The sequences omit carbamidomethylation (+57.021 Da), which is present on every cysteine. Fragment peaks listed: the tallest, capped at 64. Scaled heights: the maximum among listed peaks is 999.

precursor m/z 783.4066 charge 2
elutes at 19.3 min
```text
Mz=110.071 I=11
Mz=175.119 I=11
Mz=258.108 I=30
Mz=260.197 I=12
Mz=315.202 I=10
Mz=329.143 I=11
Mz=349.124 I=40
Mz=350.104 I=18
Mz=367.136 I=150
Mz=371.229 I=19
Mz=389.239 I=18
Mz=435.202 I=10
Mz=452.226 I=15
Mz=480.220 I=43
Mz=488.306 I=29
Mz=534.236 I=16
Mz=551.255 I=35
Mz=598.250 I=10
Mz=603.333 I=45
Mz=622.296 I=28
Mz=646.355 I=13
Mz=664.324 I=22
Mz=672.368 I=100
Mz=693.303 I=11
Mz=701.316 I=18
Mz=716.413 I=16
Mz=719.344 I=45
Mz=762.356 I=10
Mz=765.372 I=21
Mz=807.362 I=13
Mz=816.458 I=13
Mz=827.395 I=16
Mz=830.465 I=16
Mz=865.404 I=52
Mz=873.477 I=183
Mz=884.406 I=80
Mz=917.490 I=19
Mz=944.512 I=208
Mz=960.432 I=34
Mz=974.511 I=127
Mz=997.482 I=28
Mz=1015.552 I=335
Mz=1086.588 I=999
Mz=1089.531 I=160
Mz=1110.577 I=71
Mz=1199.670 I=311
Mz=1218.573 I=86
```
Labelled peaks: y1 175.12; y6 646.36; y8 816.46; y9 873.48; y10 944.51; y11 1015.55; y12 1086.59; y13 1199.67; b3 367.14; b4 480.22; b5 551.26; b6 622.30; b9 807.36; b3-H2O 349.12; b3-NH3 350.10; b5-NH3 534.24; a4 452.23; immonium H 110.07
Assignment: DNHIAAAGGITAAVER
Estimated confidence: confident
Not ruled out: none
Modified residues: none; Elemental formula: C65H108N22O23; Calculated monoisotopic mass: 1564.7958 Da; Precursor mass error: +1.8 ppm; Explained intensity: 68%; Protein match: Nicotinate-nucleotide pyrophosphorylase [carboxylating] (PPAR00522_LOCUS2048, A0A7S0USH4); Location: 180-195; Observed mass: 1564.799 Da; Order not shown by the fragments: D1-H3, T11-E15
Further peaks fit a co-eluting peptide: STSAEDGSNLDVELK/2 at m/z 782.87, with y2 260.20; y3 389.24; y4 488.31; y5 603.33; y6 716.41; y7 830.47; y8 917.49; y9 974.51

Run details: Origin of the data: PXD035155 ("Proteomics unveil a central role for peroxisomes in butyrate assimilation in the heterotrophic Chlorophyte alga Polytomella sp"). The sample under study is from Polytomella sp. SAG 198.80. Total cell proteins stacked in 12% SDS-PAGE, in-gel trypsin digestion; nanoLC-MS/MS on Ultimate 3000 RSLCnano with C18 column (80 min gradient) and Q Exactive HF; label-free MS1 quantification. Conditions of this sample: strain: SAG 198.80; material: cells; medium: HAP medium with acetate (1 gC/L); time: exponential growth phase. Proteins were digested with trypsin. Acquired on Q Exactive HF.